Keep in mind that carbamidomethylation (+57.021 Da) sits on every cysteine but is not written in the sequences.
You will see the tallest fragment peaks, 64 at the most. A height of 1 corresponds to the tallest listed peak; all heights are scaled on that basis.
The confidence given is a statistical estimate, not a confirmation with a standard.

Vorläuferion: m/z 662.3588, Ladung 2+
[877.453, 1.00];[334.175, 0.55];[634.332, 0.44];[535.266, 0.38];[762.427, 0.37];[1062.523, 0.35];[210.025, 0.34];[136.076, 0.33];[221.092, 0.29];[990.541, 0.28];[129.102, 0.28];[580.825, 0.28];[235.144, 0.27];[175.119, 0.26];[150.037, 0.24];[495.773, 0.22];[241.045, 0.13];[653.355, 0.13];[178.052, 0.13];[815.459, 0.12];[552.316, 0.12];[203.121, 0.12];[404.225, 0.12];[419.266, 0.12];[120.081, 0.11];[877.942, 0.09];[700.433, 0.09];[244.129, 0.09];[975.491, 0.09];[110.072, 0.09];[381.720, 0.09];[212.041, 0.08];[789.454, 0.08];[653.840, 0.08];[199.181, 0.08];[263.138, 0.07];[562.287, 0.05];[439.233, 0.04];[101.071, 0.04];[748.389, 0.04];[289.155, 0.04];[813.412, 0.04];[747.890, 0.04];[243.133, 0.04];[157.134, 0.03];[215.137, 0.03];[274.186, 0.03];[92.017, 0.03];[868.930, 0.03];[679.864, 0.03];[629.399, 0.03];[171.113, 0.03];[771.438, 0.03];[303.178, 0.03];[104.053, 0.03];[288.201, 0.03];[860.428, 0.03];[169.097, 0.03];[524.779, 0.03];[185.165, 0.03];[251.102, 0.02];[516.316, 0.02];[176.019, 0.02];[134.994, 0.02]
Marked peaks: 175.119 y1; 303.178 y2; 404.225 y3; 535.266 y4; 634.332 y5; 762.427 y6; 381.720 y6++; 877.453 y7; 439.233 y7++; 990.541 y8; 495.773 y8++; 552.316 y9++; 580.825 y10++; 221.092 b2; 334.175 b3; 562.287 b5; 789.454 b7; 860.428 y7-NH3; 771.438 b7-H2O; 653.355 parent-H2O++; 653.840 parent-NH3++; 171.113 internal-GL; 244.129 internal-DK; 101.071 immonium Q; 104.053 immonium M; 136.076 immonium Y
Candidates:
* YGLIDKVMTQR (confidence 99%)
Calculated monoisotopic mass: 1322.7017 Da; Precursor mass error: +1.0 ppm; Share of listed intensity explained: 61%; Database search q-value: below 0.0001; Taxon: Pseudomonas aeruginosa; Residues the ladder does not order: none

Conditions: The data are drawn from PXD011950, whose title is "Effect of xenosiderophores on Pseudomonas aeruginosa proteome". Species sampled: Pseudomonas aeruginosa PAO1. Enzyme: trypsin. Recorded on Q Exactive.